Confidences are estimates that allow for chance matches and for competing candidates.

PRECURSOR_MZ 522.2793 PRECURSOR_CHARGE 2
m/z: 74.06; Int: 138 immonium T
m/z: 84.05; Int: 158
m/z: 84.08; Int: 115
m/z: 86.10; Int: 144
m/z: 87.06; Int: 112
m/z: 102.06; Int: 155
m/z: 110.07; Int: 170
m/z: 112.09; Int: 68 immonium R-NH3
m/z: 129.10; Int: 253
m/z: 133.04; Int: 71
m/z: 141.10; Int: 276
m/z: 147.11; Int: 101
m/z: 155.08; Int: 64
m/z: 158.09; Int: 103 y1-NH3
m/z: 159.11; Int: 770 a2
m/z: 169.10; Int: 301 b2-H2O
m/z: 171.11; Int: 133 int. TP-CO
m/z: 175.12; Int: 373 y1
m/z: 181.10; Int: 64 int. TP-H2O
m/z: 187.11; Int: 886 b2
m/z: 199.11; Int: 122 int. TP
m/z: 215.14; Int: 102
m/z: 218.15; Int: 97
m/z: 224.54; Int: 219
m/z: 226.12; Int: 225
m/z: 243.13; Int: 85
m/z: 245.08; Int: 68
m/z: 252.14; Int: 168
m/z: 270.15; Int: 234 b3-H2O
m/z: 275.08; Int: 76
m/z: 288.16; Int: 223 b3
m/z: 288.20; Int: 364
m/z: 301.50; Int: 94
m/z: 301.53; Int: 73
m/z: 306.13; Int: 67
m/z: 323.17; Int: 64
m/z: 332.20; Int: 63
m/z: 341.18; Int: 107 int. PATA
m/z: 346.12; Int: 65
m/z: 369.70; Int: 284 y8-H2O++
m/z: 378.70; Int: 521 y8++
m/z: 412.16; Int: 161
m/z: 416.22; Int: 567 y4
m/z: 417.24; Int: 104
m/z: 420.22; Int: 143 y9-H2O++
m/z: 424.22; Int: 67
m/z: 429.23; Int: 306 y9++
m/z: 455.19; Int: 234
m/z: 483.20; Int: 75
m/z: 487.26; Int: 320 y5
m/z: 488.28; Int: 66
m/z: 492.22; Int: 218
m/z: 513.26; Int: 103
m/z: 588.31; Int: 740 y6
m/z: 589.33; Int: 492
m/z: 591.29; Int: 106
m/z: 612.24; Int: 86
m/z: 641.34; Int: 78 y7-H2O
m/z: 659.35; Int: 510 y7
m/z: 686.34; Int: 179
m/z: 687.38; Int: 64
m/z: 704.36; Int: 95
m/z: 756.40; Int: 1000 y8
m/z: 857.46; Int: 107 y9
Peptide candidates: {"SVTPATAPSGR": "almost certain, 99%"}
Modifications: none
Formula: C43H74N14O16
Bond coverage: 7 of 10
Measured neutral mass: 1042.544 Da
Residues whose order the peaks leave open: S1-V2, P8-G10

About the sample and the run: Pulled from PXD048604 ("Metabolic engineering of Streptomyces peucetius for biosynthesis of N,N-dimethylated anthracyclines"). Sample from Streptomyces peucetius subsp. caesius. The digestion used trypsin. Run on Q Exactive HF, fragmented with HCD.